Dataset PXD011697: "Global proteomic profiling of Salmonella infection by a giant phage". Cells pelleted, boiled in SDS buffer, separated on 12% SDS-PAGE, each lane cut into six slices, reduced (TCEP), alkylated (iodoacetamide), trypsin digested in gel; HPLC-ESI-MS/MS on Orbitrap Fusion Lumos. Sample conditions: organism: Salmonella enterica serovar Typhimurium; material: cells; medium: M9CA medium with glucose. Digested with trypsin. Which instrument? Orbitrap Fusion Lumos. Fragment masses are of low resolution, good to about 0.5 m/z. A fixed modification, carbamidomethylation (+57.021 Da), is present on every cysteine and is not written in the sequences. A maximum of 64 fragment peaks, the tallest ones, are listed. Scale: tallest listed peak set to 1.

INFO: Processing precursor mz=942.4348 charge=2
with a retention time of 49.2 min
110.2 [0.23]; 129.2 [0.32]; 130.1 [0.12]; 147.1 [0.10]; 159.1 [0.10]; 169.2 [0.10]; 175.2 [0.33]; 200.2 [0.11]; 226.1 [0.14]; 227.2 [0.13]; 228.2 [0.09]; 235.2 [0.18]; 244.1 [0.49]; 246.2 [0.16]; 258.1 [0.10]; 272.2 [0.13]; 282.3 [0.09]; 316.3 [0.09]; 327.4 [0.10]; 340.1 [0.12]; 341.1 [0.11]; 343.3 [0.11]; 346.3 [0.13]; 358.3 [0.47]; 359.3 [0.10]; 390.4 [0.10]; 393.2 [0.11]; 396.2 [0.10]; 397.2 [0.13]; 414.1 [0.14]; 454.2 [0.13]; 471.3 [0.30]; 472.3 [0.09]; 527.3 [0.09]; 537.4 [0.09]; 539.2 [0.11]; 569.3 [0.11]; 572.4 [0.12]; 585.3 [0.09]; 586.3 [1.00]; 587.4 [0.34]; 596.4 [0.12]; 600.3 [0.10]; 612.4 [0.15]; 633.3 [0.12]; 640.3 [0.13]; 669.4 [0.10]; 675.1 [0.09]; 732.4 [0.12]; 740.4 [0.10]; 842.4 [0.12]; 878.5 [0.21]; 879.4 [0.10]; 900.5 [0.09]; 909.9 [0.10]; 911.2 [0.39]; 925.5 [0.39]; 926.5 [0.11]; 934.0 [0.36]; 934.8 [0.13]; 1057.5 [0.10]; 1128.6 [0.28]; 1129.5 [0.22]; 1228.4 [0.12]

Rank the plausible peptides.
NENLWVANQNDPNEAR
Confidence in the match: almost certain, 99%

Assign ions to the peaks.
159.1 = immonium W, 175.2 = y1, 226.1 = b2-H2O, 244.1 = b2, 246.2 = y2, 340.1 = b3-H2O, 358.3 = b3, 359.3 = b3 isotope, 454.2 = b4-NH3, 471.3 = b4, 569.3 = y5-NH3, 586.3 = y5, 587.4 = y5 isotope, 640.3 = b5-NH3, 1057.5 = y9, 1128.6 = y10, 1129.5 = y10 isotope

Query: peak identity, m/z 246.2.
m/z 246.2 is labelled y2, which refers to the last 2 residues (AR), charge 1+.

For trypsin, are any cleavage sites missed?
Count: 0.

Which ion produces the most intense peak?
The ion at m/z 586.3 is y5, corresponding to the last 5 residues (PNEAR), charge 1+.